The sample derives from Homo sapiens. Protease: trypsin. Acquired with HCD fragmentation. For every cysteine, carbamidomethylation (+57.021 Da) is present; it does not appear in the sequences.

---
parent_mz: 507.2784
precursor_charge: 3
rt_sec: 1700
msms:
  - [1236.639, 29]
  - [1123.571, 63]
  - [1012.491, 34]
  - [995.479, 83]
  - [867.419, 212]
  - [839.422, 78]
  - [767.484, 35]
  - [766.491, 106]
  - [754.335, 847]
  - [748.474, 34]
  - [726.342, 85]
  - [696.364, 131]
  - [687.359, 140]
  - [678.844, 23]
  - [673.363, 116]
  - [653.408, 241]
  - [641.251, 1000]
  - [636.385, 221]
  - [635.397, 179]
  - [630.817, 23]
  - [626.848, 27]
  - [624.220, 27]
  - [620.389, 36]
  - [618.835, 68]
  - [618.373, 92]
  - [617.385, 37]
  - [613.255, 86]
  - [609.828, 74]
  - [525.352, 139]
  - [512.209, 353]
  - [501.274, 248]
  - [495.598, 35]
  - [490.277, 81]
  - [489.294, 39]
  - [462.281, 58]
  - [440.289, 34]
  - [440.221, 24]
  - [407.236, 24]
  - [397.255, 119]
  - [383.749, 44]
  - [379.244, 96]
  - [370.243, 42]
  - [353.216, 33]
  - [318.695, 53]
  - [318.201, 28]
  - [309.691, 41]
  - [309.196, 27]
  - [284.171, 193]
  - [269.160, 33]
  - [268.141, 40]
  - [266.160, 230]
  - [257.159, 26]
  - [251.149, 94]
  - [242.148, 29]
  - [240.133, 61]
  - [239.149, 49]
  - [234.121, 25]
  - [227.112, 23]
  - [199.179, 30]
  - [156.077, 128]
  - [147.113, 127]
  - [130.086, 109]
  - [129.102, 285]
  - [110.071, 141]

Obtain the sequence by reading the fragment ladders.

A precursor at m/z 507.2784 with charge 3+ means a neutral mass of 1518.813 Da.

y ladder as read from the C-terminus, with water plus a proton (19.018) as the base:
y1 147.113: +128.095 = K
y2 284.171: +137.058 = H
y3 397.255: +113.084 = L/I
y4 525.352: +128.097 = K
y5 653.408: +128.056 = Q
y6 766.491: +113.083 = L/I
From the last y ion up to MH+: 753.33 = a stretch of undetermined residues

b ladder (N-terminus first), start = proton (1.007):
b ion 268.141: +267.134 = a stretch of undetermined residues
b ion 512.209: +244.068 = perhaps D + E (order unknown)
b ion 641.251: +129.042 = E
b ion 754.335: +113.084 = L/I
b ion 867.419: +113.084 = L/I
b ion 995.479: +128.060 = Q
b ion 1123.571: +128.092 = K
Between the last b ion and the whole peptide (MH+ - H2O): 378.24 = a stretch of undetermined residues

From these steps alone: [gap 267.134][gap 244.068]ELLQKLHK. L is written for L/I.

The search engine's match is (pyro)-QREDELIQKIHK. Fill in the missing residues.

- (pyro)-QR: calculated 267.133, observed 267.134
- ED: calculated 244.070, observed 244.068
The whole peptide comes to 1518.815 Da, against 1518.813 measured.

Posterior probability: 0.99
Interpreted peaks:
m/z 110.071: imm H
m/z 129.102: y(1)-H2O
m/z 130.086: y(1)-NH3
m/z 147.113: y(1)
m/z 242.148: int IQ
m/z 251.149: int IH
m/z 257.159: int QK
m/z 266.160: y(2)-H2O
m/z 268.141: b(2)
m/z 284.171: y(2)
m/z 318.695: y(5)-NH3^2
m/z 370.243: int IQK
m/z 379.244: y(3)-H2O
m/z 383.749: y(6)^2
m/z 397.255: y(3)
m/z 440.289: y(7)^2
m/z 501.274: p-H2O^3
m/z 512.209: b(4)
m/z 525.352: y(4)
m/z 609.828: b(10)-H2O^2
m/z 613.255: a(5)
m/z 618.835: b(10)^2
m/z 624.220: b(5)-NH3
m/z 626.848: y(10)^2
m/z 636.385: y(5)-NH3
m/z 641.251: b(5)
m/z 653.408: y(5)
m/z 678.844: b(11)-NH3^2
m/z 687.359: b(11)^2
m/z 726.342: a(6)
m/z 754.335: b(6)
m/z 766.491: y(6)
m/z 839.422: a(7)
m/z 867.419: b(7)
m/z 995.479: b(8)
m/z 1123.571: b(9)